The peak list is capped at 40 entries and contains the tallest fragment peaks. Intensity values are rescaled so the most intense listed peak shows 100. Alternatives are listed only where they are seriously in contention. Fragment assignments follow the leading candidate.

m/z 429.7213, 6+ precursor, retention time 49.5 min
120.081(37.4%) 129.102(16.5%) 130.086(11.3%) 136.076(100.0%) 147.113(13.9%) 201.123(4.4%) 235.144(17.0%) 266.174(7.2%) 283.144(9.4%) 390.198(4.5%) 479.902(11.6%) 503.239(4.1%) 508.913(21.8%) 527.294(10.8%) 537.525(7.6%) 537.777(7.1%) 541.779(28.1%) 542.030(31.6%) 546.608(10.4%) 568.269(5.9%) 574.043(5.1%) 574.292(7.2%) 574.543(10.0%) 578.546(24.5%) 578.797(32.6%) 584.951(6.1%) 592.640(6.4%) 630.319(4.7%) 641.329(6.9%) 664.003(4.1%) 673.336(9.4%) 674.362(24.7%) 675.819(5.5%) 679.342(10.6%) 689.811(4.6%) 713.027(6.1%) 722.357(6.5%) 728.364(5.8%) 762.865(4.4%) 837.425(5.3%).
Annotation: y1 at 147.113 | y3 at 390.198 | y12+++ at 479.902 | y13++ at 762.865 | y13+++ at 508.913 | y14+++ at 546.608 | y15+++ at 584.951 | y1-H2O at 129.102 | y1-NH3 at 130.086 | a2 at 235.144 | internal-LS at 201.123 | F immonium at 120.081 | Y immonium at 136.076
Rank 1: VYFARALDLSSHTRARHSDNEK, 90%
Modified residues: none; Chemical formula: C110H173N37O35; Monoisotopic mass: 2572.2895 Da; Precursor error: -2.1 ppm; Bond coverage: 6 of 21; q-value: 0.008

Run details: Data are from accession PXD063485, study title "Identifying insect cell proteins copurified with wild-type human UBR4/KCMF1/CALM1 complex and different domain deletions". The sample was taken from Trichoplusia ni. Sample details: strain: High Five cells; material: purified recombinant human UBR4/KCMF1/CALM1 complex with copurified insect proteins; extract: HisTrap affinity and size-exclusion purification. Proteins were cut into peptides with trypsin. Fragmentation by HCD; spectra measured on Orbitrap Exploris 480.